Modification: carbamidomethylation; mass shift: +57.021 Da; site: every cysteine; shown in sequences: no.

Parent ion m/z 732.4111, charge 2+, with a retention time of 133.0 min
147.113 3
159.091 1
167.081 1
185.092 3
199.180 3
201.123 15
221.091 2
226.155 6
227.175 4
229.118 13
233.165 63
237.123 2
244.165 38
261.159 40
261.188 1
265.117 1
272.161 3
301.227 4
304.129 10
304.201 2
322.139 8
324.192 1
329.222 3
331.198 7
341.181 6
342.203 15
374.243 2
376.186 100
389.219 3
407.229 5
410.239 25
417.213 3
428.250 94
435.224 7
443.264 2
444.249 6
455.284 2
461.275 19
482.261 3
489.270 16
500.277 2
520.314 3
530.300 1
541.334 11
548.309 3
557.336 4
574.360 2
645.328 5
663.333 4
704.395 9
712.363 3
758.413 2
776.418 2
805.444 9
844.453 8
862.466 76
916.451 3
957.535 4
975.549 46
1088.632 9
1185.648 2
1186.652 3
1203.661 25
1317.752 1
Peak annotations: 147.113 = y1 +K, 244.165 = y2 +P, 331.198 = y3 +S, 428.250 = y4 +P, 541.334 = y5 +I, 704.395 = y6 +Y, 805.444 = y7 +T, 862.466 = y8 +G, 975.549 = y9 +L, 1088.632 = y10 +I, 1203.661 = y11 +D, 261.159 = b2 +FL, 376.186 = b3 +D, 489.270 = b4 +I, 226.155 = y2-18, 410.239 = y4-18, 844.453 = y8-18, 957.535 = y9-18, 1185.648 = y11-18, 233.165 = a2, 461.275 = a4, 167.081 = internal PS-18, 185.092 = internal PS, 199.180 = internal IL-28, 201.123 = internal LD-28, 227.175 = internal IL, 229.118 = internal LD, 237.123 = internal TY-28, 265.117 = internal TY, 272.161 = internal LGT, 304.129 = internal GTY-18, 322.139 = internal GTY, 342.203 = internal LDI, 435.224 = internal LGTY, 455.284 = internal LDIL, 1186.652 = y11-18 13C
Hits: {"FLDILGTYIPSPK": "very high"}
Mods: none | Formula: C71H110N14O19 | Precursor mass error: +0.3 ppm | Share of listed intensity explained: 90% | Cleavages seen: 11 of 12 | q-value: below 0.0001 | Protein: Small ribosomal subunit protein bS16 (rpsP, P62227) | Residues: 33-45 | Protein's organism: Bdellovibrio bacteriovorus

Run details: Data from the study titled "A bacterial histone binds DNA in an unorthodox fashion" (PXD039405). Experimental condition: organism: Bdellovibrio bacteriovorus; material: cells; extract: whole cell extract; method: Q Exactive, HCD, 120 min gradient. Protease: trypsin. Fragmentation was carried out by HCD.